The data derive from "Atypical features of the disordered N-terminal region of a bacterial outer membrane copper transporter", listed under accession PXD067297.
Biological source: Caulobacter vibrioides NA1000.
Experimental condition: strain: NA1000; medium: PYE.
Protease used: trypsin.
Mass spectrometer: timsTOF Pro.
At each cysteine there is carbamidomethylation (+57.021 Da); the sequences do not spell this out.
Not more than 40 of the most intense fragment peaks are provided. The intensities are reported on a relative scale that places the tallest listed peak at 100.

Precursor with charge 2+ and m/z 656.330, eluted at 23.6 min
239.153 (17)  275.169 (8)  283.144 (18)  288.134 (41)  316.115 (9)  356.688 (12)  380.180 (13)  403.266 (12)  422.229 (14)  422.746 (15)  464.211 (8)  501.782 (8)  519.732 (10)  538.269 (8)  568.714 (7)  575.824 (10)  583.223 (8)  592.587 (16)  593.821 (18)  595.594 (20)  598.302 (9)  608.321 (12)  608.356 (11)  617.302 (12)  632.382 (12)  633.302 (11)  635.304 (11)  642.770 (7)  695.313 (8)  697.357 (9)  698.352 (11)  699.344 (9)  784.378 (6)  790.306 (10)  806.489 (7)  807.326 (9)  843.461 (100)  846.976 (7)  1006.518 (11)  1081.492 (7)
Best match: GTFYPDDLKQK 90%
Mods: none
Calculated monoisotopic mass: 1310.6507 Da
Intensity explained: 34%
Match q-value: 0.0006
From protein: DUF72 domain-containing protein (CCNA_03207, A0A0H3CBQ6)
Position in protein: 44-54
What each peak is:
m/z 275.169: y2+ +QK
m/z 403.266: y3+ +K
m/z 843.461: y7+
m/z 422.229: y7++
m/z 1006.518: y8+ +Y
m/z 288.134: b3-H2O+